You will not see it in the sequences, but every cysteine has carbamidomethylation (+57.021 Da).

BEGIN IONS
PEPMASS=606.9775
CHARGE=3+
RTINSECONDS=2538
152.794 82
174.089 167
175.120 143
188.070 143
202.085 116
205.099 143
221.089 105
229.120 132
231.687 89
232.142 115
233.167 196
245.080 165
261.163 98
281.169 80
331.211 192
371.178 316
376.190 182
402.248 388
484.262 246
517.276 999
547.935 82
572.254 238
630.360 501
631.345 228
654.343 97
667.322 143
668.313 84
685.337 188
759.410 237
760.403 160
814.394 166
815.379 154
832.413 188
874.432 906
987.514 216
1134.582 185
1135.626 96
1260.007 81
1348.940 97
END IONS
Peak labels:
mz,ion
174.09,a(2)
175.12,y(1)
202.09,b(2)
229.12,int(ID)
232.14,y(2)
233.17,int(IF-CO)
245.08,int(DE)
261.16,int(IF)
331.21,y(3)
371.18,int(PCI)
376.19,int(FID)
402.25,y(4)
484.26,int(PCII)
517.28,y(5)
572.25,b(5)
630.36,y(6)
667.32,b(6)-H2O
668.31,b(6)-NH3
685.34,b(6)
759.41,y(7)
814.39,b(7)-H2O
815.38,b(7)-NH3
832.41,b(7)
874.43,y(8)
987.51,y(9)
1134.58,y(10)
Putative IDs:
- NSPCIIFIDEIDAVGR (firm)
Chemical formula: C79H127N21O26S | Calculated monoisotopic mass: 1817.8982 Da | Error: +6.9 ppm | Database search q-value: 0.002 | Protein match: ATP-dependent zinc metalloprotease FtsH (ftsH, A0A1I3VY00) | Precursor neutral mass: 1817.911 Da

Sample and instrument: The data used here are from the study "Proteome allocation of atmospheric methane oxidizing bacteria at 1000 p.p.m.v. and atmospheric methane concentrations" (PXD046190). The study's record names Methylocystis rosea SV97 and Methylocapsa palsarum. The sample: strain: MG08; material: cells from filter culture. Digest: trypsin. Fragmentation by HCD; spectra measured on Orbitrap Exploris 480.